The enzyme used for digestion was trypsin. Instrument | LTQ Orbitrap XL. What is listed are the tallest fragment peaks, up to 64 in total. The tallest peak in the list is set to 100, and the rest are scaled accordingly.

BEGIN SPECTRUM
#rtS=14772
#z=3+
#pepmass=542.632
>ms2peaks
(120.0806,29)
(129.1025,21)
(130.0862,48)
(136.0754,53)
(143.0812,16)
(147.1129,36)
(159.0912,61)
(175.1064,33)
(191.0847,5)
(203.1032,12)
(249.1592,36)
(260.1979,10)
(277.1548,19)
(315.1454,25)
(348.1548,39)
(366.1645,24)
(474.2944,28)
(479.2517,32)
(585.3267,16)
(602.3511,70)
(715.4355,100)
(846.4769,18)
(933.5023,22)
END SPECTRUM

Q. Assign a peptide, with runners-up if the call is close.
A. TTYILTSMLQDVIK
Conf.: 0.99
Runners-up: none

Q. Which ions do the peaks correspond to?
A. [(147.1129, "y1"), (260.1979, "y2"), (474.2944, "y4"), (602.3511, "y5"), (715.4355, "y6"), (846.4769, "y7"), (933.5023, "y8"), (203.1032, "b2"), (366.1645, "b3"), (479.2517, "b4"), (129.1025, "y1-H2O"), (130.0862, "y1-NH3"), (585.3267, "y5-NH3"), (348.1548, "b3-H2O"), (175.1064, "a2"), (249.1592, "int YI-CO"), (277.1548, "int YI"), (136.0754, "immonium Y")]

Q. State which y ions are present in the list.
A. y1, y2, y4, y5, y6, y7 and y8.